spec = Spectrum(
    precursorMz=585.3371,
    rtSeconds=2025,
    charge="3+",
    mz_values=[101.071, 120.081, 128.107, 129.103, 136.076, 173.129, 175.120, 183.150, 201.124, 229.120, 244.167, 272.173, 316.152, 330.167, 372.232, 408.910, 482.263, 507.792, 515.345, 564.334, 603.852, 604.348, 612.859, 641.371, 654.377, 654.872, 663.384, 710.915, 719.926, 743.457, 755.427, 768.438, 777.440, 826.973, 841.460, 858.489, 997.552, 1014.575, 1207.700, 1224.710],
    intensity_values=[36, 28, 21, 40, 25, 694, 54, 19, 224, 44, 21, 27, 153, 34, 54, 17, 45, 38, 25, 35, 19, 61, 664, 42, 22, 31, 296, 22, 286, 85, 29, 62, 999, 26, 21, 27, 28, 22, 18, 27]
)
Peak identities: 175.12 is y1; 515.35 is y4; 743.46 is y6; 372.23 is y6²⁺; 858.49 is y7; 1014.58 is y9; 507.79 is y9²⁺; 564.33 is y10²⁺; 1224.71 is y11; 612.86 is y11²⁺; 663.38 is y12²⁺; 719.93 is y13²⁺; 777.44 is y14²⁺; 826.97 is y15²⁺; 201.12 is b2; 316.15 is b3; 841.46 is y7-NH3; 997.55 is y9-NH3; 603.85 is y11-H2O²⁺; 604.35 is y11-NH3²⁺; 654.38 is y12-H2O²⁺; 654.87 is y12-NH3²⁺; 710.92 is y13-H2O²⁺; 768.44 is y14-H2O²⁺; 173.13 is a2; 229.12 is internal DL; 330.17 is internal DLT; 482.26 is internal PLGVD
Rank 1: TVDLTPLGVDVEALRR
Conf.: near certain
Theoretical neutral mass: 1752.9734 Da
Precursor mass error: +9.2 ppm
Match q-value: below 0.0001
Source protein: Aminotransferase, classes I and II (DVU_2364, Q729I6)
Organism: Nitratidesulfovibrio vulgaris
Order taken from the database: G8-V9, V11-E12, A13-R15

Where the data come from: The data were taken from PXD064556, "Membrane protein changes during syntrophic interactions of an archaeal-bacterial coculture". Species listed for the study: Nitratidesulfovibrio vulgaris str. Hildenborough and Methanococcus maripaludis S2. The sample: material: whole cells; medium: CCMA medium, anaerobic, 37 °C; time: stationary phase. The protein sample was treated with trypsin for digestion. Instrument and fragmentation method: Orbitrap Exploris 480, HCD.